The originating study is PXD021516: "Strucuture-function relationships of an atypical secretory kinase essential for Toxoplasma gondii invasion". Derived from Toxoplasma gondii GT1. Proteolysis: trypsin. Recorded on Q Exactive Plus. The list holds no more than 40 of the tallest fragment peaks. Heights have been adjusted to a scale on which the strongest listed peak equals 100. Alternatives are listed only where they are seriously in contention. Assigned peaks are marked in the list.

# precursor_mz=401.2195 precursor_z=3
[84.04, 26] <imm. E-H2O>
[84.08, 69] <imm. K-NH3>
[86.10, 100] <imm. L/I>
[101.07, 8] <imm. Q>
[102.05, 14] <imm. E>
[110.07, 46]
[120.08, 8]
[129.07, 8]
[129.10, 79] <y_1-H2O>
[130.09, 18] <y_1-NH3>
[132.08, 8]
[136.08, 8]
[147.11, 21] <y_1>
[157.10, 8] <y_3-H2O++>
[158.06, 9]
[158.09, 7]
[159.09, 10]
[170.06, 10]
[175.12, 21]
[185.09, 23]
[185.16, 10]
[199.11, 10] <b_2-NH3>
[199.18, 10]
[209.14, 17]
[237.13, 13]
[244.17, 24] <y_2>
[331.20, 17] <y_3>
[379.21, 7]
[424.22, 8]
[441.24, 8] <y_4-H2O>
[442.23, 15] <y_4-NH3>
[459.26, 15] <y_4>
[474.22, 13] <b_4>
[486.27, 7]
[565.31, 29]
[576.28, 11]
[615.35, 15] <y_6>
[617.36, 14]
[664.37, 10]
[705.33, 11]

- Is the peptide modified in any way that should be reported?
  None to report.

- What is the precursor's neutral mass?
  By the relation M = (m/z − 1.00728) × 3, M is 1200.637 Da.

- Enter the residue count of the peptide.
  A total of 11 residues.

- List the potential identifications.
  SKEELGVQSPK (high, 99%)

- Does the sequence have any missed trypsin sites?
  1 skipped, after K2.